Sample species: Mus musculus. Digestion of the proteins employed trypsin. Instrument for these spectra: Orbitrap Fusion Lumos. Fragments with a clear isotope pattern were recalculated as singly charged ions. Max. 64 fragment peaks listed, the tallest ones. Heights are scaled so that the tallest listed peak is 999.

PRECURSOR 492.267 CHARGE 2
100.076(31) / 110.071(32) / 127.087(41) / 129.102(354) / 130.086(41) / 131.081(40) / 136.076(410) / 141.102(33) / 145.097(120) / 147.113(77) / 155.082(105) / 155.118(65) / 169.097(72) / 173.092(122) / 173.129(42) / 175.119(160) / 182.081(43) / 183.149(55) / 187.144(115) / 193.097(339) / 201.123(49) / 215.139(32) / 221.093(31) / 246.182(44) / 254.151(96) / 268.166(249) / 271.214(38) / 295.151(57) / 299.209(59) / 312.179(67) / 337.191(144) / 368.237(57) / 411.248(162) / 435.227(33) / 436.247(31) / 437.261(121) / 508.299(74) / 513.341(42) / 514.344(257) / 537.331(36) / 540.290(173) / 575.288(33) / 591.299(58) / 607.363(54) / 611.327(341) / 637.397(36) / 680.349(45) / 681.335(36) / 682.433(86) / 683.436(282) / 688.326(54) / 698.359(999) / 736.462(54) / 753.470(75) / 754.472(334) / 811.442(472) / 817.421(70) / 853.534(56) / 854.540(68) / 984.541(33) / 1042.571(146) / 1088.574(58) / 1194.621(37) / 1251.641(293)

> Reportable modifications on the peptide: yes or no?
None to report.

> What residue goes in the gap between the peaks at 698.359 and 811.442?
The match is leucine or isoleucine (L/I): gap 113.083, residue mass 113.084.

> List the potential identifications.
ATLSAEVHR
P(correct): 0.99

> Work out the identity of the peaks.
immonium H 110.071
a2 145.097
b2-H2O 155.082
b2 173.092
y1 175.119
b3-H2O 268.166
y2-NH3 295.151
y2 312.179
y3 411.248
y4 540.290
y5 611.327
y6-H2O 680.349
y6-NH3 681.335
y6 698.359
y7 811.442

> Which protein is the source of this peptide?
Nucleolar protein 11 (Nol11, Q8BJW5), residues 103 to 111.